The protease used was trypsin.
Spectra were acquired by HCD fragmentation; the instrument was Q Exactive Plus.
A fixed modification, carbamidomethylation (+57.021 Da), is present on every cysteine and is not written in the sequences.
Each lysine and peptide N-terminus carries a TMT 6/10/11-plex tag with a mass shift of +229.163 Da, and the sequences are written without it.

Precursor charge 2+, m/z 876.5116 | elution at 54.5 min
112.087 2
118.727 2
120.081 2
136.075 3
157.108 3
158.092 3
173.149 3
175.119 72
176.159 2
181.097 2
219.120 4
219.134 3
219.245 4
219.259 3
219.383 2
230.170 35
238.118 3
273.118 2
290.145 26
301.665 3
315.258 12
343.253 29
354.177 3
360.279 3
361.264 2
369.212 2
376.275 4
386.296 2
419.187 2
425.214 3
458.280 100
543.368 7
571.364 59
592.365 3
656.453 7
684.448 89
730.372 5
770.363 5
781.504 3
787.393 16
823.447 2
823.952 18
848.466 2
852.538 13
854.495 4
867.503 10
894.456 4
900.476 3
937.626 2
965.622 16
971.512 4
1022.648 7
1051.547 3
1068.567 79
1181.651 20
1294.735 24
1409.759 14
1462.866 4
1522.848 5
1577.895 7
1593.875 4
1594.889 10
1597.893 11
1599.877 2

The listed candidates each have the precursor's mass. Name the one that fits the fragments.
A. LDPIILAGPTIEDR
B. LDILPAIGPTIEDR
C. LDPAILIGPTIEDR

Result: B, LDILPAIGPTIEDR. b and y ions with a match: 15 for A, 21 for B and 15 for C.

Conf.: secure, 99%
Annotation:
112.087  imm(R-NH3)
157.108  y1-H2O
158.092  y1-NH3
175.119  y1
230.170  intact tag
273.118  y2-NH3
290.145  y2
315.258  a1
343.253  b1
369.212  internal IGPT
419.187  y3
458.280  b2
543.368  a3
571.364  b3
656.453  a4
684.448  b4
730.372  y6
770.363  y7-NH3
781.504  b5
787.393  y7
852.538  b6
867.503  precursor-H2O^2
900.476  y8
937.626  a7
965.622  b7
971.512  y9
1022.648  b8
1051.547  y10-NH3
1068.567  y10
1181.651  y11
1294.735  y12
1409.759  y13
1462.866  b12
1577.895  b13